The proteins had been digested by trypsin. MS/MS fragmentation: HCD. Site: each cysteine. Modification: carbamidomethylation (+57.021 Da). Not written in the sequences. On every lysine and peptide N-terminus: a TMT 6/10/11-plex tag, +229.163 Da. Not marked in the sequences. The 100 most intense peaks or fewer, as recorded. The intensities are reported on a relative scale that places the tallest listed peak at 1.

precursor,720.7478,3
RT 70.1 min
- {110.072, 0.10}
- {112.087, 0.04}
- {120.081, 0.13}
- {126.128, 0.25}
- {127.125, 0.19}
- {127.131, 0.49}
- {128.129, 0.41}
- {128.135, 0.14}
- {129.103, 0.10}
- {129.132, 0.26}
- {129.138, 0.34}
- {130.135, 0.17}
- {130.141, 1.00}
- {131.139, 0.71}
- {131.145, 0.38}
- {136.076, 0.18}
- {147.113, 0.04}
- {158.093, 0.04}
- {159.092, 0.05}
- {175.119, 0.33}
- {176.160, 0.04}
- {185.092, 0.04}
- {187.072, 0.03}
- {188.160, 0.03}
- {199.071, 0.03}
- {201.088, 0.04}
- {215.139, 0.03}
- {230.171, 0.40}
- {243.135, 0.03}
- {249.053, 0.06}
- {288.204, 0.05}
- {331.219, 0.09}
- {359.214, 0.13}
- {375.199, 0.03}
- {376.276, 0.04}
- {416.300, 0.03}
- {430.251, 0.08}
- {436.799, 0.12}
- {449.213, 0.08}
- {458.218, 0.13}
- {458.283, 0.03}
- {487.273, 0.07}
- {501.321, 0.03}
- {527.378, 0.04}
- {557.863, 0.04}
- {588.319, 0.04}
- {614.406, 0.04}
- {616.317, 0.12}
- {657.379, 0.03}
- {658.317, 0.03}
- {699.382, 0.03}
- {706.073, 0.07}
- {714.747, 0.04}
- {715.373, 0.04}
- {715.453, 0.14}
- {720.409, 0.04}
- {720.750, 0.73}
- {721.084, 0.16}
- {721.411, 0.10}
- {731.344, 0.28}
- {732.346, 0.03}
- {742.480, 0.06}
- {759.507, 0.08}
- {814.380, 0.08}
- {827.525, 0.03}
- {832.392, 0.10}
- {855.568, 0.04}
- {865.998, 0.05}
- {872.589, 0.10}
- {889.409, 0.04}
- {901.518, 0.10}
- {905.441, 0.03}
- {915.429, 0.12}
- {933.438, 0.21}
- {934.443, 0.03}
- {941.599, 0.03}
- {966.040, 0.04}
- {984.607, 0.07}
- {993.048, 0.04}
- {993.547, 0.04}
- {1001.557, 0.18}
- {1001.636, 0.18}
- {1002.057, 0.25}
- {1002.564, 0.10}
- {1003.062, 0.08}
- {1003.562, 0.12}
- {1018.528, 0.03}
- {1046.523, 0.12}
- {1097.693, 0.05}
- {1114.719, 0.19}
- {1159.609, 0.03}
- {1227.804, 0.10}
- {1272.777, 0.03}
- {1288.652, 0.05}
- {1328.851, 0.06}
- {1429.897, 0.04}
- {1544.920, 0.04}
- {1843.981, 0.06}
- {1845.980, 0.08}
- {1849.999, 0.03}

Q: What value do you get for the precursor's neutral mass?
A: A neutral mass of 2159.222 Da follows from (m/z − 1.00728) × 3.

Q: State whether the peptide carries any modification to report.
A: Nope.

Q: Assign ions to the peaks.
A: {"130.141": "reporter ion", "720.750": "precursor+++", "131.139": "reporter ion", "127.131": "reporter ion", "128.129": "reporter ion", "230.171": "intact tag", "131.145": "reporter ion", "129.138": "reporter ion", "175.119": "y1", "731.344": "b5", "129.132": "reporter ion", "126.128": "reporter ion", "933.438": "b7", "127.125": "reporter ion", "1114.719": "y7", "1001.636": "y6", "130.135": "reporter ion", "721.084": "precursor+++ isotope", "128.135": "reporter ion", "715.453": "y10++", "359.214": "b1", "1046.523": "b8", "616.317": "b4", "436.799": "y5++", "915.429": "b7-H2O", "901.518": "y14++", "832.392": "b6", "872.589": "y5", "1227.804": "y8", "331.219": "a1", "759.507": "y4", "430.251": "b2", "814.380": "b6-H2O", "487.273": "b3", "984.607": "y6-NH3", "742.480": "y4-NH3", "1328.851": "y9", "1097.693": "y7-NH3", "865.998": "y13++", "288.204": "y2", "1288.652": "b10", "158.093": "y1-NH3", "614.406": "y8++", "557.863": "y7++", "855.568": "y5-NH3", "1429.897": "y10", "1544.920": "y11", "714.747": "precursor-H2O+++", "112.087": "immonium R-NH3", "588.319": "a4", "905.441": "a7", "215.139": "TL internal", "1018.528": "a8", "934.443": "b7 isotope", "187.072": "GE internal", "501.321": "y6++", "243.135": "IE internal", "732.346": "b5 isotope", "1159.609": "b9"}

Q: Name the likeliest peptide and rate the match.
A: EAGEDTTLIELNKLR (firm)

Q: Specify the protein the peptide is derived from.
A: Endoplasmic reticulum transmembrane protein (Dmel\CG13887, Q9W0M4), residues 159 to 173.